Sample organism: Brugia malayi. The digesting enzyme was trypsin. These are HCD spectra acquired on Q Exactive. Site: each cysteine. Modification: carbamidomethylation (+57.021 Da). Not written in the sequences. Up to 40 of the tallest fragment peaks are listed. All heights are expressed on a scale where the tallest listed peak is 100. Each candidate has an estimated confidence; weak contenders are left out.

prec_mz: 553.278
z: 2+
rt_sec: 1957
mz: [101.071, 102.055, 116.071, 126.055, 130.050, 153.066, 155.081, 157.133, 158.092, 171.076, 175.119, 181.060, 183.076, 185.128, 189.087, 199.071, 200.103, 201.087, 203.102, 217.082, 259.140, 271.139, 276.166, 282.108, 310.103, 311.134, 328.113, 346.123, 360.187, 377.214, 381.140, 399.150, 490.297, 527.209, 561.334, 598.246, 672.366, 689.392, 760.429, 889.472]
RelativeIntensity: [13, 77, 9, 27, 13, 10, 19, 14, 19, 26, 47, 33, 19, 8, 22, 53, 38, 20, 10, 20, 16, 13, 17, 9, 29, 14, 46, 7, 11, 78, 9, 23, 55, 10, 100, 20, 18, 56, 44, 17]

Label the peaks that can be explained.
ion	m/z
y_1 +R	175.119
y_2 +T	276.166
y_3 +T	377.214
y_4 +I	490.297
y_5 +A	561.334
y_6 +Q	689.392
y_7 +A	760.429
y_8 +E	889.472
b_2 +ES	217.082
b_3 +E	346.123
y_1-NH3	158.092
y_2-NH3	259.140
y_3-NH3	360.187
y_6-NH3	672.366
b_2-H2O	199.071
b_3-H2O	328.113
b_4-H2O	399.150
b_5-H2O	527.209
b_6-H2O	598.246
a_1	102.055
a_2	189.087
int(AI-CO)	157.133
int(EA-H2O)	183.076
int(AI)	185.128
int(AQ)	200.103
int(EA)	201.087
int(TT)	203.102
int(AQA)	271.139
imm. Q	101.071

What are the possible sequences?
{"ESEAQAITTR": "confident, 99%"}

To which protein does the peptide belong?
Myosin heavy chain (Q04009), residues 1091 to 1100; it is shared, with other genes numbering 2.

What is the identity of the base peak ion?
The peak at m/z 561.334 is y_5: the last 5 residues (AITTR), charge 1+.